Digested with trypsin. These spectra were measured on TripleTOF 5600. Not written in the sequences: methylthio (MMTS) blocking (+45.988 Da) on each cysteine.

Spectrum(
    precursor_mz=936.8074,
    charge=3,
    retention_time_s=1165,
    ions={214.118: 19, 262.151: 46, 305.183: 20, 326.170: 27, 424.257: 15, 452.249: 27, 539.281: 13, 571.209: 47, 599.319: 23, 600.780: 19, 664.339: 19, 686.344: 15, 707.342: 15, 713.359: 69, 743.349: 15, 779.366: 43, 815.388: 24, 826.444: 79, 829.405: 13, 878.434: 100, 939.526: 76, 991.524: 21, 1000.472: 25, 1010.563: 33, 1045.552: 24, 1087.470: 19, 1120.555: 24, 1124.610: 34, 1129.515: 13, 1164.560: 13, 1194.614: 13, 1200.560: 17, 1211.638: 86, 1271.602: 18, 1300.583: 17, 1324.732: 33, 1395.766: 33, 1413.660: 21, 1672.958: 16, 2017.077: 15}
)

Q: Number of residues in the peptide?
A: 26 amino acid residues.

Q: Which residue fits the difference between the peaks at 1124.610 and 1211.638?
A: The interval measures 87.028 and matches serine (S), residue mass 87.032.

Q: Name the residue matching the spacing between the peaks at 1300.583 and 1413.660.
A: The distance between the peaks is 113.077, which fits the residue mass of leucine or isoleucine (L/I), 113.084.

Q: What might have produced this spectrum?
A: VNPIDFENAEGNLALSNALLNFFASK
Match probability: 99%

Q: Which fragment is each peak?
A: 214.12: b2; 305.18: y3; 326.17: int(PID); 424.26: b4; 452.25: y4; 539.28: b5; 599.32: y5; 686.34: b6; 713.36: y6; 815.39: b7; 826.44: y7; 939.53: y8; 1000.47: b9; 1010.56: y9; 1124.61: y10; 1129.52: b10; 1194.61: y11-17; 1211.64: y11; 1300.58: b12; 1324.73: y12; 1395.77: y13; 1413.66: b13

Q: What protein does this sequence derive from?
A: Adenylosuccinate lyase (Tb09.160.5560, Q38EJ2), residues 317 to 342.

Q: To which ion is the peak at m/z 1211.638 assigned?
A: The peak at m/z 1211.638 is the ion y11, which here means the last 11 residues (SNALLNFFASK), charge 1+.